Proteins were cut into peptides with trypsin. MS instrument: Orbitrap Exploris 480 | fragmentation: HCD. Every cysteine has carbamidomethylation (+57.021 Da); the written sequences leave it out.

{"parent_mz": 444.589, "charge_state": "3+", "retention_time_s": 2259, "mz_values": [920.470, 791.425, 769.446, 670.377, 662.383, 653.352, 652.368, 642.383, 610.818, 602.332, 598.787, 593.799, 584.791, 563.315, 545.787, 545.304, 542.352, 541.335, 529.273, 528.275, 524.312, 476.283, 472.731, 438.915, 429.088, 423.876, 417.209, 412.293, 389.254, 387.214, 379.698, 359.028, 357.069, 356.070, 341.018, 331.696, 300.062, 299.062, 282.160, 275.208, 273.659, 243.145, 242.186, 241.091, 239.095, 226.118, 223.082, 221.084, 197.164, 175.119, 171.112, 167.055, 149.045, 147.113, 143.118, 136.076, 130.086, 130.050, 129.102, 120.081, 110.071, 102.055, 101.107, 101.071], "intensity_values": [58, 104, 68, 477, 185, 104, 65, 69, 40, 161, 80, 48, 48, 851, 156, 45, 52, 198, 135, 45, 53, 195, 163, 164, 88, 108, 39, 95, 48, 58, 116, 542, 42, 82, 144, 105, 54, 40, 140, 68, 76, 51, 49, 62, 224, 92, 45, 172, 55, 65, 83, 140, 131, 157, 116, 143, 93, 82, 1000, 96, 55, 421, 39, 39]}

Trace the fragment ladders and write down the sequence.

Precursor m/z 444.589 at 3+ works out to 1330.745 Da neutral mass.

y-ion ladder, read starting at the C-terminus, from H2O plus a proton (19.018):
y1 147.113: +128.095 = K
y2 275.208: +128.095 = K
y3 389.254: +114.046 = N
y4 476.283: +87.029 = S
y5 563.315: +87.032 = S
y6 662.383: +99.068 = V
y7 791.425: +129.042 = E
y8 920.470: +129.045 = E
Mass difference, last y ion to MH+: 411.28 = an unassigned stretch

b series, read from the N-terminus, starting from a proton (1.007):
b2 242.186: +241.179 = maybe K + L/I; order not shown
b4 412.293: +170.107 = maybe A + V, or G + L/I; order not shown
b5 541.335: +129.042 = E
b6 670.377: +129.042 = E
b7 769.446: +99.069 = V

The steps fix <241.179><170.107>EEVSSNKK, where a mass stands for residues that they leave open.

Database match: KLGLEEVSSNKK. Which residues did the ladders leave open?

KL weighs 241.179, for the gap of 241.179.
GL weighs 170.106, for the gap of 170.107.
Calculated mass 1330.746 Da; observed 1330.745 Da.

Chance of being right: 99%
Peak assignments: 129.10 (y_1-H2O), 563.32 (y_5), 670.38 (b_6), 102.06 (immonium E), 541.34 (b_5), 476.28 (y_4), 662.38 (y_6), 438.92 (precursor-NH3³⁺), 602.33 (y_11²⁺), 147.11 (y_1), 545.79 (y_10²⁺), 282.16 (y_5²⁺), 143.12 (int. LG-CO), 331.70 (y_6²⁺), 791.43 (y_7), 653.35 (b_6-NH3), 412.29 (b_4), 130.09 (y_1-NH3), 171.11 (int. LG), 642.38 (a_6), 275.21 (y_2), 769.45 (b_7), 652.37 (b_6-H2O), 920.47 (y_8), 387.21 (y_7-H2O²⁺), 524.31 (b_5-NH3), 243.15 (int. NK), 242.19 (b_2), 389.25 (y_3), 545.30 (y_5-H2O), 101.11 (a_1), 417.21 (int. SSNK)